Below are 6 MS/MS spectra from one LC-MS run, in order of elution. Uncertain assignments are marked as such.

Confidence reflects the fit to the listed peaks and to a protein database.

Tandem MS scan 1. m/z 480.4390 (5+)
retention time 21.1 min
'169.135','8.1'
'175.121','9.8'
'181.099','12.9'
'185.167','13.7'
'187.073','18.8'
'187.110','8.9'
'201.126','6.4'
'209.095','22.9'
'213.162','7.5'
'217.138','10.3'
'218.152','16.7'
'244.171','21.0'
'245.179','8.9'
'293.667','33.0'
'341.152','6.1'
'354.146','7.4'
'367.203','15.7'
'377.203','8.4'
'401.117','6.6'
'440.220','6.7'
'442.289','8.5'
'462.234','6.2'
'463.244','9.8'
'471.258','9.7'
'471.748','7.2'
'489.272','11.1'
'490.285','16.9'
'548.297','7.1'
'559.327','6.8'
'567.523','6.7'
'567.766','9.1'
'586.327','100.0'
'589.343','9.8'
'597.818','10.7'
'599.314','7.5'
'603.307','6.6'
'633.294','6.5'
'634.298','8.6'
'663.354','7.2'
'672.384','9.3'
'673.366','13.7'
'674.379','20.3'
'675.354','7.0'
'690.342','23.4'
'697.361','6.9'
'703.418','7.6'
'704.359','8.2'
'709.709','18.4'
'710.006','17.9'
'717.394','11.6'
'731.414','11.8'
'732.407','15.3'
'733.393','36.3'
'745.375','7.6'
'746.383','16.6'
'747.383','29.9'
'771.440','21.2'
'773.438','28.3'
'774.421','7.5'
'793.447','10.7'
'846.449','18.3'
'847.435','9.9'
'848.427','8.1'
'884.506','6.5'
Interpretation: LGTSEDHQHFTC[Carbamidomethyl]TIWRPQGK (confidence 60%)
Observed mass: 2397.159 Da
Marked peaks: y2-17 = 187.11, y11^2+ = 697.36, y6 = 771.44, y7 = 884.51

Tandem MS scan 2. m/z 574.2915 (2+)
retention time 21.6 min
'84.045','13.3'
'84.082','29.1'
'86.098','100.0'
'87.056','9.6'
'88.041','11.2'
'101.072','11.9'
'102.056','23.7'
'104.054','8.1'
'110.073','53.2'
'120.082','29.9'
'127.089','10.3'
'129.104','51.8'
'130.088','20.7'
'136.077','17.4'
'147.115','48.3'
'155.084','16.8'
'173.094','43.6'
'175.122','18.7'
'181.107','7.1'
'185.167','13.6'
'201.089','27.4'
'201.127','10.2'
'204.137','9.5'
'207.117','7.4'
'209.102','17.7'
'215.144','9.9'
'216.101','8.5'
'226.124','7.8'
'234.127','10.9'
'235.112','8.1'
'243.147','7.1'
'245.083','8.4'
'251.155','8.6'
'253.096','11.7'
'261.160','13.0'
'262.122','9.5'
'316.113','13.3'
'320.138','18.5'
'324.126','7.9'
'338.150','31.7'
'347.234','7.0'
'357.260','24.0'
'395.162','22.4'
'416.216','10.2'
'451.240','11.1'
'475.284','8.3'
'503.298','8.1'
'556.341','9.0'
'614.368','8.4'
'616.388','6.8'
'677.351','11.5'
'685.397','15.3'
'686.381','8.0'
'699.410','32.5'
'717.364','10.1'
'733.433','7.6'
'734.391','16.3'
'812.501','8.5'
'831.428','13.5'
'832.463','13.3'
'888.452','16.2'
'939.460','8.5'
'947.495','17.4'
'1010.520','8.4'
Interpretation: AEDFAEQPIK (confidence 65%)
Observed mass: 1146.568 Da
Marked peaks: imm(E-18) = 84.05, imm(K-17) = 84.08, imm(L/I) = 86.10, imm(D) = 88.04, imm(Q) = 101.07, imm(E) = 102.06, imm(F) = 120.08, y1-18 = 129.10, y1-17 = 130.09, y1 = 147.12, a2 = 173.09, b2 = 201.09, b3 = 316.11, y3 = 357.26, y5 = 614.37, y6 = 685.40, y7 = 832.46, y8 = 947.50

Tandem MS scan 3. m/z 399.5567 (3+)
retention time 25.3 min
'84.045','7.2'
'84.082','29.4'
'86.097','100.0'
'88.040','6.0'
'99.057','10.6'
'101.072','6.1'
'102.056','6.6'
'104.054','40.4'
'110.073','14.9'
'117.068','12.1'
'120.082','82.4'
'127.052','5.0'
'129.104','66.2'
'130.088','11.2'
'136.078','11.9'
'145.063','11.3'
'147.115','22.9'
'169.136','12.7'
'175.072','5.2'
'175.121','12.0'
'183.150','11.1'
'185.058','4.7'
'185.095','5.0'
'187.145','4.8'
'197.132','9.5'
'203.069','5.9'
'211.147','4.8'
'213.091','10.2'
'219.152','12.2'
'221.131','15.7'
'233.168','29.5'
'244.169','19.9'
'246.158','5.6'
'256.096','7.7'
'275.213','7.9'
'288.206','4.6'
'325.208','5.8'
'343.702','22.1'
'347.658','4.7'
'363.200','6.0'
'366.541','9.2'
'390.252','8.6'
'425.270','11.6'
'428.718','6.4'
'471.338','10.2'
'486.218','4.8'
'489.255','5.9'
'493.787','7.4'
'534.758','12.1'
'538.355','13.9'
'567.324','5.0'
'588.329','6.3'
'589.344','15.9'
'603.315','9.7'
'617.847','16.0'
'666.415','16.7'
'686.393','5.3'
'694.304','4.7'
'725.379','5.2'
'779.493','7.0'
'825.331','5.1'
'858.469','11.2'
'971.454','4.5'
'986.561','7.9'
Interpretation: GSDSALQIHLR (confidence 95%)
Error: +14.5 ppm | Bonds covered: 7 of 10 | Observed mass: 1195.648 Da | Termini: one end was not made by the enzyme
Marked peaks: imm(Q-17) = 84.05, imm(L/I) = 86.10, imm(D) = 88.04, imm(Q) = 101.07, imm(H) = 110.07, a2 = 117.07, b2-18 = 127.05, b2 = 145.06, y1 = 175.12, y2 = 288.21, y6^2+ = 390.25, y3 = 425.27, y4 = 538.36, y5 = 666.42, y6 = 779.49

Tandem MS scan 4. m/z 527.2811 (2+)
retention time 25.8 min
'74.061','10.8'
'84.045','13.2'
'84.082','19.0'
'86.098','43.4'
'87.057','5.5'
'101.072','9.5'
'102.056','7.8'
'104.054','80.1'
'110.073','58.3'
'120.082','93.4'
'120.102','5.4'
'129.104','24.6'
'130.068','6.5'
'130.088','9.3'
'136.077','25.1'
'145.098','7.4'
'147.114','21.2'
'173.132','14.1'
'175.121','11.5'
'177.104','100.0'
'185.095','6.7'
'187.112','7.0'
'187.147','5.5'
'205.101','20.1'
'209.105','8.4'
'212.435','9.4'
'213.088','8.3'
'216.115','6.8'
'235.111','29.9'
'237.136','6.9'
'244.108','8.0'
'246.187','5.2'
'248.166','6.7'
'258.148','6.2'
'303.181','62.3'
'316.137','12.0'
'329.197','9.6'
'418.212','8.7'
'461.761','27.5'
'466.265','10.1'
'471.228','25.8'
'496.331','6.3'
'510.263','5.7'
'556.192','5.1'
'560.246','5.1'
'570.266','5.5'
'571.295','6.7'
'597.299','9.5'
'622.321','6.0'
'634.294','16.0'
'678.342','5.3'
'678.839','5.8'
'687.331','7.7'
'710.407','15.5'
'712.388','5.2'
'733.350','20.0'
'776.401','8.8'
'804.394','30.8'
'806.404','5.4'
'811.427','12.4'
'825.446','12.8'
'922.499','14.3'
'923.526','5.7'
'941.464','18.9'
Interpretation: MPDVDLHVK (confidence 75%)
Observed mass: 1052.548 Da
Marked peaks: imm(K-17) = 84.08, imm(L/I) = 86.10, imm(M) = 104.05, imm(H) = 110.07, y1-18 = 129.10, y1-17 = 130.09, y1 = 147.11, y2 = 246.19, a3 = 316.14, y8^2+ = 461.76, y4 = 496.33, y6 = 710.41, y7 = 825.45, y8 = 922.50

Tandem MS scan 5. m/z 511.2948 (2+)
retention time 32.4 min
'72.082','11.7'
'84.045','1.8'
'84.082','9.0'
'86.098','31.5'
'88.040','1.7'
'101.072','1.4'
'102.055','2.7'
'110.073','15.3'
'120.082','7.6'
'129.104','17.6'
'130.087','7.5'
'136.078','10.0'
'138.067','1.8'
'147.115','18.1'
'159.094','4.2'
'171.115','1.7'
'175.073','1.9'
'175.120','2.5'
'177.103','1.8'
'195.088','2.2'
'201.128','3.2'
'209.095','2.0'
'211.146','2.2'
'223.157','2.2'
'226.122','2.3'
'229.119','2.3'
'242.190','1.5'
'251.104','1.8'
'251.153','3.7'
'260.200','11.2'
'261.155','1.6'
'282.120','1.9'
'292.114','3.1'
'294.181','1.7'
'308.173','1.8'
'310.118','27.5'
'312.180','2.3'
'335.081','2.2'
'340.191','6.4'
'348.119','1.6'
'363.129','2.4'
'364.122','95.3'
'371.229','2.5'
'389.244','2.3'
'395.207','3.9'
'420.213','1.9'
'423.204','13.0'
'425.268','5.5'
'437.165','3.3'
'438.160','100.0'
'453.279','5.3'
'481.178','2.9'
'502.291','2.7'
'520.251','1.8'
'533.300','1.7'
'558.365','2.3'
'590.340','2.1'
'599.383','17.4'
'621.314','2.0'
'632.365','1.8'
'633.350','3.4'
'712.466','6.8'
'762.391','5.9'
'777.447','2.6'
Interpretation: DGHLPIEIK (confidence 99%)
Error: +14.3 ppm | Bonds covered: 7 of 8 | Source protein: Nicotinamide phosphoribosyltransferase (NAMPT, P43490) | Residues: 109-117 | Observed mass: 1020.575 Da | Termini: one end was not made by the enzyme
Marked peaks: imm(E-18) = 84.05, imm(K-17) = 84.08, imm(L/I) = 86.10, a1 = 88.04, imm(E) = 102.06, imm(H) = 110.07, y1-18 = 129.10, y1-17 = 130.09, y1 = 147.12, y2-18 = 242.19, y2 = 260.20, a3 = 282.12, b6-18^2+ = 308.17, b3 = 310.12, internal PIE = 340.19, y3-18 = 371.23, y3 = 389.24, a4 = 395.21, b4 = 423.20, y7^2+ = 425.27, internal LPIE = 453.28, precursor-18^2+ = 502.29, b5 = 520.25, y5 = 599.38, y6 = 712.47, b7 = 762.39

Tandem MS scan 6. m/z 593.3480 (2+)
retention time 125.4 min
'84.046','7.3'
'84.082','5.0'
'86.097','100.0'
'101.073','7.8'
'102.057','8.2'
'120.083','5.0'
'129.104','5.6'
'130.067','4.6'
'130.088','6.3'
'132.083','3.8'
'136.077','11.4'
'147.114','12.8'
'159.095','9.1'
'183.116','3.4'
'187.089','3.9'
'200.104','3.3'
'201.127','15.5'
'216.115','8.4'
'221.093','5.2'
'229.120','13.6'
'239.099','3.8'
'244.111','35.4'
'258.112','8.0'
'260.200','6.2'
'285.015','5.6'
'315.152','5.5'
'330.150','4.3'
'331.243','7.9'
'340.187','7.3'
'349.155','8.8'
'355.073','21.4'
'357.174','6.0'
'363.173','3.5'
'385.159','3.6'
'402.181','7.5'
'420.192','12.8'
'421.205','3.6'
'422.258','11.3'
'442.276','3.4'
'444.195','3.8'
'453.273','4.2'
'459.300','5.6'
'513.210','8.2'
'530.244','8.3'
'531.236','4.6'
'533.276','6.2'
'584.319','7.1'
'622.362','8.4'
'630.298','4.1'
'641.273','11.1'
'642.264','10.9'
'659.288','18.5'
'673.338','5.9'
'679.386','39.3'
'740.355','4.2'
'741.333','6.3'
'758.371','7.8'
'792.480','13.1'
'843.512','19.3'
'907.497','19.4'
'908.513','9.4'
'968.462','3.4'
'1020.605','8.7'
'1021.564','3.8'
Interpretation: GWVPLEIMIK (confidence 60%)
Observed mass: 1184.681 Da
Marked peaks: imm(E-18) = 84.05, imm(K-17) = 84.08, imm(L/I) = 86.10, imm(E) = 102.06, y1-18 = 129.10, y1-17 = 130.09, y1 = 147.11, imm(W) = 159.10, a2 = 216.12, b2 = 244.11, y2 = 260.20, y7^2+ = 422.26, internal PLEI = 453.27, internal PLEIM = 584.32, y7 = 843.51, b9-18 = 1021.56

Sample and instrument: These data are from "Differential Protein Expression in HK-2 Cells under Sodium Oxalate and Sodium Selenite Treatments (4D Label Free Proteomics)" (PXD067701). Sample source (organism): Homo sapiens. Urea lysis, FASP trypsin digestion; nanoLC (EASY nLC 1200, 30 cm C18, 150 min gradient) on Q Exactive HF-X, data-dependent acquisition, HCD top 60. Experimental condition: strain: HK-2; material: cells; treatment: sodium oxalate. The protease here was trypsin. The data were collected using HCD fragmentation.